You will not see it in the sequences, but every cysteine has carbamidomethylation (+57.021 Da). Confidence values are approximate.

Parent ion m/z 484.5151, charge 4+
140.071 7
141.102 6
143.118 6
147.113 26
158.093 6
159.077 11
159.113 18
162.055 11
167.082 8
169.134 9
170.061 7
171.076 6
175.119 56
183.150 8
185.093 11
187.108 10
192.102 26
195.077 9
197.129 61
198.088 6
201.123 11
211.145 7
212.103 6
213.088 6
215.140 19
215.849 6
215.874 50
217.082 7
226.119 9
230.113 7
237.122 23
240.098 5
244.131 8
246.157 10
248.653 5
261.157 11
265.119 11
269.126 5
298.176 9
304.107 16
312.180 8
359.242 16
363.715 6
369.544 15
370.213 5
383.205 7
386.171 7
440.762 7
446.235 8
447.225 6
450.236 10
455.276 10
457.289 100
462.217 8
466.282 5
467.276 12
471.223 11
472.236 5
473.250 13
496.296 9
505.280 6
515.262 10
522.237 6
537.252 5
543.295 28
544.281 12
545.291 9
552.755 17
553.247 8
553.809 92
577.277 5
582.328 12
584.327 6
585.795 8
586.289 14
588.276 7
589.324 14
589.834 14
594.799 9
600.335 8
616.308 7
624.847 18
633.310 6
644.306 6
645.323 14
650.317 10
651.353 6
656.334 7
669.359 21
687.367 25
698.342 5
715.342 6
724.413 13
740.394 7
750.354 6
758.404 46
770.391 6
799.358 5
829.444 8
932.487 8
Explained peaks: 175.119 -> y1, 312.180 -> y2, 724.413 -> y6, 440.762 -> y7++, 505.280 -> y8++, 553.809 -> y9++, 369.544 -> y9+++, 589.324 -> y10++, 624.847 -> y11++, 600.335 -> b6, 687.367 -> b7, 758.404 -> b8, 829.444 -> b9, 158.093 -> y1-NH3, 545.291 -> y9-NH3++, 582.328 -> b6-H2O, 669.359 -> b7-H2O, 740.394 -> b8-H2O, 212.103 -> internal SAA-H2O, 230.113 -> internal SAA, 298.176 -> internal PLS, 383.205 -> internal PQ[Deamidated]R
Ranked matches:
#1 KPLSSSSAAPQ[Deamidated]RPITTHR: 98%
PTMs: deamidation on Q11 | Calculated monoisotopic mass: 1934.0334 Da | Intensity explained: 30% | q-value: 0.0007 | Organism: Bos taurus | Measured neutral mass: 1934.031 Da | Residues the ladder does not order: K1-S6, P13-T16

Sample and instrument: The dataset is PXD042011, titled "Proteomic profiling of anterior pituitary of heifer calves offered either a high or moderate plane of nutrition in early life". The sample was prepared from Bos taurus. The study asks how an enhanced plane of nutrition in early life affects the anterior pituitary proteome of heifer calves. Calves were fed a high or moderate plane of nutrition from 3 to 21 weeks of age. Anterior pituitary tissue was then harvested for label-free proteomics. Conditions of this sample: material: anterior pituitary; time: 21 weeks of age. Protease for the digest: trypsin. The instrument in this experiment was Q Exactive HF; ions were fragmented by HCD.